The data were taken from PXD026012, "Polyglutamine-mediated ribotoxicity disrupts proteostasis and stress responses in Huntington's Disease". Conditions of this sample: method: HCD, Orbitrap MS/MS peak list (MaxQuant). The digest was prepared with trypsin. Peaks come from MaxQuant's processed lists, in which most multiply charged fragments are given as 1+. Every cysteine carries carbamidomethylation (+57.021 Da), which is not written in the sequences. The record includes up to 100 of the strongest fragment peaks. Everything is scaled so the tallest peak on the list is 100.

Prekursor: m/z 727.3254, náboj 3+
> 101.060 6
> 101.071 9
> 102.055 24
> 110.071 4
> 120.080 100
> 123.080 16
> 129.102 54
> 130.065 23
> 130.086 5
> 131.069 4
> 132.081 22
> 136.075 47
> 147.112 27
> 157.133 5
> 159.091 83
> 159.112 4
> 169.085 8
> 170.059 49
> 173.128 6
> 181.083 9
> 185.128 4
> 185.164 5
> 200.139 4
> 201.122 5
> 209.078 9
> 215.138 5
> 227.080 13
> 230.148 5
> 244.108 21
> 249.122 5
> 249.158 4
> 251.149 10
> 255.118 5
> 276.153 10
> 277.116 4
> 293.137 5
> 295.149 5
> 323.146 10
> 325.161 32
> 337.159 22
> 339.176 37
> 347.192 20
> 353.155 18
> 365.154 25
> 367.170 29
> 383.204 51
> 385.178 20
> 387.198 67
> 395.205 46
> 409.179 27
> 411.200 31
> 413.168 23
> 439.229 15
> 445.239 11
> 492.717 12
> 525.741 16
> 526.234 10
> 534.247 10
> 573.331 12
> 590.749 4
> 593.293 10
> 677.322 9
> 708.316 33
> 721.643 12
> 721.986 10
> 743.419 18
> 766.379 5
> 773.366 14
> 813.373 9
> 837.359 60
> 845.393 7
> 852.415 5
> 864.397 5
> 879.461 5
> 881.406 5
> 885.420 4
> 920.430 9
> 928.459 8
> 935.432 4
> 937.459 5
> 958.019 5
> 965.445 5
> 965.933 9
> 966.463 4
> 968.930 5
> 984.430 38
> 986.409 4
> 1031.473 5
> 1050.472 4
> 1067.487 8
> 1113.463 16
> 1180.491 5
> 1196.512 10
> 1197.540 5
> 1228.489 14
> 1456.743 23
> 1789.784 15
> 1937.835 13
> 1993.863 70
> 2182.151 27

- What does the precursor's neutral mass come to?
  Taking the proton mass 1.00728 off the m/z and then multiplying by 3 gives 2178.954 Da.

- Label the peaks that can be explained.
  147.11	y1 +K
276.15	y2 +E
347.19	y3 +A
593.29	y5 +M[Oxidation]V
708.32	y6 +D
837.36	y7 +E
984.43	y8 +F
492.72	y8^2+
1113.46	y9 +E
1228.49	y10 +D
1789.78	y15
968.93	y16^2+ +F
1993.86	y17 +G
244.11	b2 +WG
1067.49	b9
534.25	b9^2+
1196.51	b10 +E
129.10	y1-H2O
130.09	y1-NH3
130.07	y2-NH3^2+
773.37	y7-CH4SO
920.43	y8-CH4SO
864.40	b7-NH3
935.43	b8-NH3
1050.47	b9-NH3
525.74	b9-NH3^2+
721.64	prec-NH3^3+
102.06	imm E
120.08	imm F
159.09	imm W

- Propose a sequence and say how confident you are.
  WGFTKFNADEFEDM[Oxidation]VAEK - 0.99